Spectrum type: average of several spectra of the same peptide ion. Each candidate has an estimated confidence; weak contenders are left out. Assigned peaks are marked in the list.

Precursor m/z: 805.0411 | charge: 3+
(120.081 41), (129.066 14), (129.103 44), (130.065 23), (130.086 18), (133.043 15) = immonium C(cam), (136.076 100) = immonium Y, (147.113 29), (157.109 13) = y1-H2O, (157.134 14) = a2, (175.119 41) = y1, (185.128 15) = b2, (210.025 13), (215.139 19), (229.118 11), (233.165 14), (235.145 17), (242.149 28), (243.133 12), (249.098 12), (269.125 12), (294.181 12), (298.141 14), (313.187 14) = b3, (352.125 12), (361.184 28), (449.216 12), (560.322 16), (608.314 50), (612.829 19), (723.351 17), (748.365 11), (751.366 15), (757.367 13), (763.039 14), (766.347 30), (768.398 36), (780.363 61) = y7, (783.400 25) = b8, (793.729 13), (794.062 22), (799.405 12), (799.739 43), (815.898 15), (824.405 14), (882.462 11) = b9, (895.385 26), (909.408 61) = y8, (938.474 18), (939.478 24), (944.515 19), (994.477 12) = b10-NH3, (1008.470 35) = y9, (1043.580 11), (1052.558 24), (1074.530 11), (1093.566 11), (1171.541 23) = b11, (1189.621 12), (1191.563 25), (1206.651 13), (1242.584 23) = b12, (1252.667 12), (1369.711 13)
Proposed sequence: ALQGEQGVVEC[Carbamidomethyl]AYVEGD[Methyl]GQYAR [85%]; alternatively ALQGEQGVVEC[Carbamidomethyl]AYVEGDGQYAR[Methyl] [15%]
Elemental formula: C102H157N29O37S; Theoretical neutral mass: 2412.1016 Da

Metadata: This sample is of Escherichia coli origin. Frag. method: HCD.